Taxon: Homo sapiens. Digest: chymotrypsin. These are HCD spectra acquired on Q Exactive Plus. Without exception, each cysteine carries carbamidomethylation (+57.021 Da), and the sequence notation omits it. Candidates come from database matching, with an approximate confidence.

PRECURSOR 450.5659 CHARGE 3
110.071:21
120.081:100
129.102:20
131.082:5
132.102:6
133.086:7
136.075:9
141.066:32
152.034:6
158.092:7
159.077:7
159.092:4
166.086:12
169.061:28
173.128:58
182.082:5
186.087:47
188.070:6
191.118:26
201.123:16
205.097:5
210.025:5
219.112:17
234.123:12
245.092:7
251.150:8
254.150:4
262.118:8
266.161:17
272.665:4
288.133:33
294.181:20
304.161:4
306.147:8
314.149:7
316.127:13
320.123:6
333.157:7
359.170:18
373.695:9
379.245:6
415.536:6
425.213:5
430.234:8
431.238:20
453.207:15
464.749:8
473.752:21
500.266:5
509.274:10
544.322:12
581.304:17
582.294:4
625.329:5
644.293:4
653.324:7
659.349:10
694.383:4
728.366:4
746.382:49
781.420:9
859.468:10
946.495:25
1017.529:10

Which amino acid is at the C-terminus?
Phenylalanine (F).

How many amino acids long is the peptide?
Length: 12 residues.

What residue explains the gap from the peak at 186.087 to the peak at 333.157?
It works out to 147.070, which fits phenylalanine (F) (residue mass 147.068).

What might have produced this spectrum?
1. ANFASLSDLHKF - 99%

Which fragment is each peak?
ion	m/z
immonium H	110.071
immonium F	120.081
AS-CO internal	131.082
AS-H2O internal	141.066
a2	158.092
AS internal	159.077
y1	166.086
b2-NH3	169.061
SL-CO internal	173.128
b2	186.087
FA-CO internal	191.118
SL internal	201.123
FA internal	219.112
NF-CO internal	234.123
LH internal	251.150
NF internal	262.118
HK internal	266.161
y4^2	272.665
FAS-H2O internal	288.133
y2	294.181
FAS internal	306.147
b3-NH3	316.127
b3	333.157
y6^2	373.695
LHK internal	379.245
y7^2	430.234
y3	431.238
SDLH internal	453.207
y8-H2O^2	464.749
y8^2	473.752
y9-H2O^2	500.266
y9^2	509.274
y4	544.322
y5	659.349
y6-H2O	728.366
y6	746.382
y7	859.468
y8	946.495
y9	1017.529

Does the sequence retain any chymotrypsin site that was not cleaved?
Uncut after F3, L6 and L9; total 3.

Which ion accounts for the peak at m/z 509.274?
For m/z 509.274, the assignment is y9^2: the last 9 residues (ASLSDLHKF), charge 2+.